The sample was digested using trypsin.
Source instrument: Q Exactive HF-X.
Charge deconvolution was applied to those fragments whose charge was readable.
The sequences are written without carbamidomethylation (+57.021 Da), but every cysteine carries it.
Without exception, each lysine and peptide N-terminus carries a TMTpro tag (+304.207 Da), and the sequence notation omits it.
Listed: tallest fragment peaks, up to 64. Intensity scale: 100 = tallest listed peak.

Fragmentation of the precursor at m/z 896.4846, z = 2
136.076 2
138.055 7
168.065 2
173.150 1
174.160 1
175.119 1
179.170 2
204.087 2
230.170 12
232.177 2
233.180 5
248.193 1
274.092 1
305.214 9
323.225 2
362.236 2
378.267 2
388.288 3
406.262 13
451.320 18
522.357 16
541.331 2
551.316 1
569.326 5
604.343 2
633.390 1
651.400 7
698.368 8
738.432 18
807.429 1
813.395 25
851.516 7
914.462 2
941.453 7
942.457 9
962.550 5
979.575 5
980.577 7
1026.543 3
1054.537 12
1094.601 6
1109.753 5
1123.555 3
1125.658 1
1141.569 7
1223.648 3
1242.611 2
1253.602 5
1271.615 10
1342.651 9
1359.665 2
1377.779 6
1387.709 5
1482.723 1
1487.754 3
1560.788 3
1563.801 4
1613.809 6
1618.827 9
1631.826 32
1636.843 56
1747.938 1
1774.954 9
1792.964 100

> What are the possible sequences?
TYEDQLSEAK
Probability: 0.99
Next best: nothing close

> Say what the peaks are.
y1 = 451.320, y2 = 522.357, y3 = 651.400, y4 = 738.432, y5 = 851.516, y6 = 979.575, y7 = 1094.601, y8 = 1223.648, b1 = 406.262, b2 = 569.326, b3 = 698.368, b4 = 813.395, b5 = 941.453, b6 = 1054.537, b7 = 1141.569, y3-H2O = 633.390, y6-NH3 = 962.550, b2-H2O = 551.316, b7-H2O = 1123.555, a1 = 378.267, a2 = 541.331, a6 = 1026.543, Y immonium = 136.076, tag ion = 305.214

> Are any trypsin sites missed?
No missed sites.